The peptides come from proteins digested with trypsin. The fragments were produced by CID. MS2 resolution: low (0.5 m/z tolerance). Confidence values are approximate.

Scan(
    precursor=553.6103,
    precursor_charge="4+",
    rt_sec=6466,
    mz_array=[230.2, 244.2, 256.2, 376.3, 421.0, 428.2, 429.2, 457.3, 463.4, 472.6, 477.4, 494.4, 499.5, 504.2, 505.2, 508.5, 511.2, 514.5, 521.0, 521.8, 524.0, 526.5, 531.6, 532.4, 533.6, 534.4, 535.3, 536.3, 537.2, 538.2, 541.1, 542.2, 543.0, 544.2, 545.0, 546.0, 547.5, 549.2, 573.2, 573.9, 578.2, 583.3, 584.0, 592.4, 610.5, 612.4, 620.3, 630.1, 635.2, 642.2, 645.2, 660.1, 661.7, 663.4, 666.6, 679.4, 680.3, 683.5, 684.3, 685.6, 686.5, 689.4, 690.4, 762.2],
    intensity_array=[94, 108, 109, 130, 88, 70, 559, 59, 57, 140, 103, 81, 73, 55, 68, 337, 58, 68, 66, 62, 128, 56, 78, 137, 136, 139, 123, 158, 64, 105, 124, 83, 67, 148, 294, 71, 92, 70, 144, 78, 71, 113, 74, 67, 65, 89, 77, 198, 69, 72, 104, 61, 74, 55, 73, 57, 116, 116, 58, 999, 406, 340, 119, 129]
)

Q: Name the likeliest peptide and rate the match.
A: [+229.1629]-RLQVNLLVK[+229.1629]PSEK[+229.1629]
Probability correct: 99%

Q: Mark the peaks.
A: y4+ at 689.4 | b9+++ at 508.5 | y7++ at 630.1 | y1+ at 376.3 | b9++ at 762.2 | y5++ at 524.0 | y4+ 13C at 690.4 | b8++ at 583.3 | b6++ at 477.4 | b5++ at 421.0 | b2+ at 499.5 | y2+ at 505.2 | y3+ at 592.4

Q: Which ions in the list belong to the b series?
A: b2, b5, b6, b8 and b9.

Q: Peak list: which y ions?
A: y1, y2, y3, y4, y5 and y7.